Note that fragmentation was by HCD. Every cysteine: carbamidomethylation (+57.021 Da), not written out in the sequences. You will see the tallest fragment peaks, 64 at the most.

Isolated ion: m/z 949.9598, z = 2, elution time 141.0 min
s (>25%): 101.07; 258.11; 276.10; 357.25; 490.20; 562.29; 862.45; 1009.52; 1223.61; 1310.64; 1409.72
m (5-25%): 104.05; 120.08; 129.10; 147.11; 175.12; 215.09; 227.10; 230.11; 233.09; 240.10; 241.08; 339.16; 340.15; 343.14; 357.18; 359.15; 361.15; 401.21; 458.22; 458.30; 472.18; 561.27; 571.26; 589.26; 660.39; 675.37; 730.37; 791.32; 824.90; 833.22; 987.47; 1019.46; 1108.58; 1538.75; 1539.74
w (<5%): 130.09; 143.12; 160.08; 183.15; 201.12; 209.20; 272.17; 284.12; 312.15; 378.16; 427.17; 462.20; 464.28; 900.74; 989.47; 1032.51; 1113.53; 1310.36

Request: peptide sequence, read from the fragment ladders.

Precursor at m/z 949.9598 and 2+, hence neutral mass 1897.905 Da.

y series, C-terminal end first, starting from the mass of water plus a proton (19.018):
y1 147.11: +128.09 = K
y3 357.25: +210.14 = tentatively L/I + P, order unknown
y4 458.30: +101.05 = T
y6 660.39: +202.09 = tentatively A + M, or T + T, order unknown
y8 862.45: +202.06 = tentatively A + M, or D + S, order unknown
y9 1009.52: +147.07 = F
y10 1108.58: +99.06 = V
y11 1223.61: +115.03 = D
y12 1310.64: +87.03 = S
y13 1409.72: +99.08 = V
y14 1538.75: +129.03 = E
From the last y ion to the whole peptide (MH+): 360.16 = a gap (residues unknown)

The b series is read from the N-terminus and starts from a proton (1.007):
b2 233.09: +232.08 = tentatively M + T, order unknown
b3 361.15: +128.06 = Q
b4 490.20: +129.05 = E
b5 589.26: +99.06 = V
b7 791.32: +202.06 = tentatively A + M, or D + S, order unknown

The steps fix {232.08}QEVSDVF{202.06}{202.09}T{210.14}K, where a mass stands for residues that they leave open.

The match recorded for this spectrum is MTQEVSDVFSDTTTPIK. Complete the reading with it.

- MT: calculated 232.088, observed 232.08
- SD: calculated 202.059, observed 202.06
- TT: calculated 202.095, observed 202.09
- PI: calculated 210.137, observed 210.14
The peptide's calculated mass is 1897.898 Da.

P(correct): 99%
Fragment assignments: 147.11 y1; 357.25 y3; 458.30 y4; 660.39 y6; 862.45 y8; 1009.52 y9; 1108.58 y10; 1223.61 y11; 1310.64 y12; 1409.72 y13; 1538.75 y14; 233.09 b2; 361.15 b3; 490.20 b4; 589.26 b5; 791.32 b7; 129.10 y1-H2O; 130.09 y1-NH3; 824.90 y15-H2O++; 215.09 b2-H2O; 343.14 b3-H2O; 472.18 b4-H2O; 571.26 b5-H2O; 1019.46 b9-H2O; 462.20 a4; 561.27 a5; 230.11 int TQ; 240.10 int QE-H2O; 258.11 int QE; 339.16 int QEV-H2O; 357.18 int QEV; 359.15 int TQE; 458.22 int TQEV; 101.07 imm. Q; 104.05 imm. M; 120.08 imm. F